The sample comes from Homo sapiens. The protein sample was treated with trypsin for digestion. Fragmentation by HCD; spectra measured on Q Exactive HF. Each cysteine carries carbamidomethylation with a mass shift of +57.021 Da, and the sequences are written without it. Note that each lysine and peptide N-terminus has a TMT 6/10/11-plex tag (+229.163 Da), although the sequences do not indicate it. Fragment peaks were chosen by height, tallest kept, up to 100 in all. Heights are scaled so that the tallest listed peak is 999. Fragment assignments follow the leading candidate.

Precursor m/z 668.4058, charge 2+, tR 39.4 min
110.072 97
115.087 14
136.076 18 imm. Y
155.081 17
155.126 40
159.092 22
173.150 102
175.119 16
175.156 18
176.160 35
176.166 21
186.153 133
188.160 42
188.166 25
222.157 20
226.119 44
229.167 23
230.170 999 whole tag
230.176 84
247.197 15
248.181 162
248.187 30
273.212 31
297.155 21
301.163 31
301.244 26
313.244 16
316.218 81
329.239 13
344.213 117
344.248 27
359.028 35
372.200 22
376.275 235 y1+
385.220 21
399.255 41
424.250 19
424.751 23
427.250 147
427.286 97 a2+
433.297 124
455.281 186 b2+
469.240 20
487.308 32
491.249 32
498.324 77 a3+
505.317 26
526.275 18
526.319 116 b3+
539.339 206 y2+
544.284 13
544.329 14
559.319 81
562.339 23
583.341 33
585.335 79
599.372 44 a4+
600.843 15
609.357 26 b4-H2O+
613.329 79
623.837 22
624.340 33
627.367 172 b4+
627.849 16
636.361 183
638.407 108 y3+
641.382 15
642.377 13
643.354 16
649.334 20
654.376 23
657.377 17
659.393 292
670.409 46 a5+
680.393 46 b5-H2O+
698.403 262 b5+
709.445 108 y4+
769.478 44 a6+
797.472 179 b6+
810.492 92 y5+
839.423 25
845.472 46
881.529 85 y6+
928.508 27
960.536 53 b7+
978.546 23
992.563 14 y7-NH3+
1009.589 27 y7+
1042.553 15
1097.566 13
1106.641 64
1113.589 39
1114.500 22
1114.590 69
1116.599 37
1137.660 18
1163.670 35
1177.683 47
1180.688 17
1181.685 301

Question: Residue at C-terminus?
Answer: That is lysine (K).

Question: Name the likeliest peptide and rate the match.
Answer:
1. PQATAVYK | 99%

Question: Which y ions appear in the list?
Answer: y1, y2, y3, y4, y5, y6 and y7.